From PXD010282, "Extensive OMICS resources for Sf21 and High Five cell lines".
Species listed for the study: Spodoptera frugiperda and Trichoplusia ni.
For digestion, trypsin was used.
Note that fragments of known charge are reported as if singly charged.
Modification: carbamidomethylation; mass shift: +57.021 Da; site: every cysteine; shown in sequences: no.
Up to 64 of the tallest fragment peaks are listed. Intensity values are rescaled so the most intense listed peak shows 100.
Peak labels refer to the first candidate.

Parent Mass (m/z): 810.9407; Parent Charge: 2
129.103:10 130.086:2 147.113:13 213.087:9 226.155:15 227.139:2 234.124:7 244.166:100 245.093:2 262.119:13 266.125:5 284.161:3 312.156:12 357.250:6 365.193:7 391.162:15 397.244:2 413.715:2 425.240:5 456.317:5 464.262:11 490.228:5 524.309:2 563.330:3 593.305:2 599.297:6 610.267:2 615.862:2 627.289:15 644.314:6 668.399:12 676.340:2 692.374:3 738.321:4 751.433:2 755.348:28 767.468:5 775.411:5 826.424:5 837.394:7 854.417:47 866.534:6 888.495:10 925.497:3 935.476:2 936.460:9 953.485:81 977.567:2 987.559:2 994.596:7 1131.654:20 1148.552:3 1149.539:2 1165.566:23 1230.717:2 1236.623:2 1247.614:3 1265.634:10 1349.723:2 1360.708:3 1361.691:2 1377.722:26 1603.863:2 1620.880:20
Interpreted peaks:
ion	m/z
y1+ +K	147.113
y2+ +P	244.166
y3+ +I	357.250
y4+ +V	456.317
y6+ +PD	668.399
y7+ +V	767.468
y8+ +V	866.534
y9+ +Q	994.596
y10+ +H	1131.654
y11+ +V	1230.717
y11++	615.862
b2+ +NF	262.119
b3+ +E	391.162
b4+ +V	490.228
b5+ +H	627.289
b6+ +Q	755.348
b7+ +V	854.417
b8+ +V	953.485
b10+ +PD	1165.566
b12+ +VI	1377.722
y1-H2O+	129.103
y1-NH3+	130.086
y2-H2O+	226.155
y2-NH3+	227.139
y9-NH3+	977.567
b2-NH3+	245.093
b5-NH3+	610.267
b6-NH3+	738.321
b7-NH3+	837.394
b8-H2O+	935.476
b8-NH3+	936.460
b11-NH3+	1247.614
a2+	234.124
a5+	599.297
a7+	826.424
a12+	1349.723
precursor+	1620.880
int. PD	213.087
int. HQ	266.125
int. VPD	312.156
int. VHQ	365.193
int. PDVI	425.240
int. VHQV	464.262
Interpretation: NFEVHQVVPDVIPK - firm, 99%
PTMs: none
Chemical formula: C75H117N19O21
Monoisotopic mass: 1619.8671 Da
Precursor mass error: -0.2 ppm
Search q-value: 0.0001
Protein: Protein D2-like isoform X1 (LOC113503210, A0A7E5WJL8)
Species: Trichoplusia ni
Order not shown by the fragments: N1-F2, P9-D10